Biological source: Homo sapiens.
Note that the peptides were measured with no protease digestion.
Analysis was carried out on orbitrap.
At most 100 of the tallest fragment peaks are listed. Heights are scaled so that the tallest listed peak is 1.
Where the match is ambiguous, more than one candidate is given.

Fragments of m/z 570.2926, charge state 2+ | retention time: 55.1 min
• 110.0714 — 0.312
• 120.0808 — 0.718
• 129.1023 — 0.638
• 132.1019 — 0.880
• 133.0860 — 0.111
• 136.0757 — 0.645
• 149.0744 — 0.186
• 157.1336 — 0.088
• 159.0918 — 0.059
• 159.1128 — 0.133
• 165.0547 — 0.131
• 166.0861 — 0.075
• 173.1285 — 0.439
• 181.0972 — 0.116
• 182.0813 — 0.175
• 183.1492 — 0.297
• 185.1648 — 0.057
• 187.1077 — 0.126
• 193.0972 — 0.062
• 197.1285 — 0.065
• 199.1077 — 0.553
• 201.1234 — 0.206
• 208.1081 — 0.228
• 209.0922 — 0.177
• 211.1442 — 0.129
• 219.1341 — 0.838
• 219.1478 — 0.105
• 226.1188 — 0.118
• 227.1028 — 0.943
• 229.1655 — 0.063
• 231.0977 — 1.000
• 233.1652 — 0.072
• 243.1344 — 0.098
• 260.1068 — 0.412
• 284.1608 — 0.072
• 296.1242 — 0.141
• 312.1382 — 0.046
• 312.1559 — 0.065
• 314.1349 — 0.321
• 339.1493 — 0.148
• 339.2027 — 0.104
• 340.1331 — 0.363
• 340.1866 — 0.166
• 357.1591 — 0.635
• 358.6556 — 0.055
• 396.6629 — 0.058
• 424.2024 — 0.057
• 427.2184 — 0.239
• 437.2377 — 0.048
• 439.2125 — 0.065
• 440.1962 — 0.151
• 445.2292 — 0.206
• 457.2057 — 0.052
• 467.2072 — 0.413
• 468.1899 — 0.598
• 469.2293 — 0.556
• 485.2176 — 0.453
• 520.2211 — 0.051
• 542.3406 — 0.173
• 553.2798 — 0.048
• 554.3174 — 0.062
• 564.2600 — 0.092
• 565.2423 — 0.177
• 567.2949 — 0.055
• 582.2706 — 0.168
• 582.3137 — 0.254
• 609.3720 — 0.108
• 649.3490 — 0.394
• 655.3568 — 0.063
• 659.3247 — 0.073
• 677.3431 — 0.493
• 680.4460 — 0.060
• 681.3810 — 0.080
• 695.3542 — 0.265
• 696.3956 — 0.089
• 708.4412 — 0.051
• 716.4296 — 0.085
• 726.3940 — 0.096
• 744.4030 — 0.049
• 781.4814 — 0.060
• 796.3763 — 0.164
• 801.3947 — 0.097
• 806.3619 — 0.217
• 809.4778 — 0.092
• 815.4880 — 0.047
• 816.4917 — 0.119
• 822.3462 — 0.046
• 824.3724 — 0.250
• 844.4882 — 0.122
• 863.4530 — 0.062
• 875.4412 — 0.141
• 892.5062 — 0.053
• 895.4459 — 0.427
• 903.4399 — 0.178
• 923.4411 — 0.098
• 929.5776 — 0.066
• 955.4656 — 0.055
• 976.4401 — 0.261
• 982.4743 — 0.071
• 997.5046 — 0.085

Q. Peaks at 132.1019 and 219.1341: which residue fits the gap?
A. They sit 87.0322 apart, and that matches serine (S) (residue mass 87.0320).

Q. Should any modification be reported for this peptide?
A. None.

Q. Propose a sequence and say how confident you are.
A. QPMQPLPESL
How sure: secure

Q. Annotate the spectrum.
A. 132.10 = y1 | 219.13 = y2 | 445.23 = y4 | 226.12 = b2 | 357.16 = b3 | 485.22 = b4 | 582.27 = b5 | 695.35 = b6 | 201.12 = y2-H2O | 427.22 = y4-H2O | 208.11 = b2-H2O | 209.09 = b2-NH3 | 339.15 = b3-H2O | 340.13 = b3-NH3 | 467.21 = b4-H2O | 468.19 = b4-NH3 | 564.26 = b5-H2O | 565.24 = b5-NH3 | 677.34 = b6-H2O | 903.44 = b8-H2O | 296.12 = int PES-H2O | 314.13 = int PES | 339.20 = int QPL | 340.19 = int LPE | 437.24 = int PLPE | 567.29 = int PMQPL

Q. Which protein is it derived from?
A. Zinc finger protein PLAGL1 (PLAGL1, Q9UM63), residues 273 to 282.

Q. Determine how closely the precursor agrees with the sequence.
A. The error is +1.2 ppm, given a calculated m/z of 570.2919.

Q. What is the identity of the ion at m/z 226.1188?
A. The peak at m/z 226.1188 comes from b2, that is, the first 2 residues (QP), charge 1+.

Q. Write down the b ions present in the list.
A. b2, b3, b4, b5 and b6.